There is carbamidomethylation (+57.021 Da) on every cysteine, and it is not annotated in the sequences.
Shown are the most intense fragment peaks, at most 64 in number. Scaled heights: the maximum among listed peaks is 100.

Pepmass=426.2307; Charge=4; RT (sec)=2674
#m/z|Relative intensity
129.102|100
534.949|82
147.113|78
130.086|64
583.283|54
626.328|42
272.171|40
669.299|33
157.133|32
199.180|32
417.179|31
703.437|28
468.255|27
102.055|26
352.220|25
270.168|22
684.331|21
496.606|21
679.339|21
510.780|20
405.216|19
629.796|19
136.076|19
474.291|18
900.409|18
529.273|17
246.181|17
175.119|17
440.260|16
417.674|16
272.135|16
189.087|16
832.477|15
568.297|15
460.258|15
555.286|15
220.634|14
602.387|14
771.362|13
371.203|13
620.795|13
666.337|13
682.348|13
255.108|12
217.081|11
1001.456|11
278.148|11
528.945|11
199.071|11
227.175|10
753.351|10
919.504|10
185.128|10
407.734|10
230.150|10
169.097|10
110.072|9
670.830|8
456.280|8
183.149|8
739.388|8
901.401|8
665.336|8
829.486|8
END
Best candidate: VDRPVDTSETKEVVK
Probability: 99%
Elemental formula: C72H124N20O27; Precursor error: -0.5 ppm; Share of listed intensity explained: 48%; Bond coverage: 14 of 14; Protein match: Titin (Ttn, A2ASS6); Residues: 1970-1984
Identified fragments:
129.10,y(1)-18
534.95,y(14)^3+
147.11,y(1)
130.09,y(1)-17
703.44,y(6)
468.26,b(4)
102.06,immonium E
352.22,y(6)^2+
496.61,y(13)^3+
679.34,b(12)^2+
510.78,y(9)^2+
474.29,y(4)
246.18,y(2)
440.26,a(4)
832.48,y(7)
568.30,y(10)^2+
460.26,y(8)^2+
602.39,y(5)
371.20,b(3)
682.35,b(6)
919.50,y(8)
407.73,y(7)-18^2+
456.28,y(4)-18

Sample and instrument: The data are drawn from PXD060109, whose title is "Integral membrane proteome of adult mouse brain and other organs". The analysed material came from Mus musculus. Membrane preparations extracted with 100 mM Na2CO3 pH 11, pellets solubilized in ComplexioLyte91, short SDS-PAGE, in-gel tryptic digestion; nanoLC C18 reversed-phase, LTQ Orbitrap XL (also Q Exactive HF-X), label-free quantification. Conditions of this sample: genotype: wild type; material: skeletal muscle; extract: integral membrane fraction (carbonate-extracted); time: adult. Digestion: trypsin.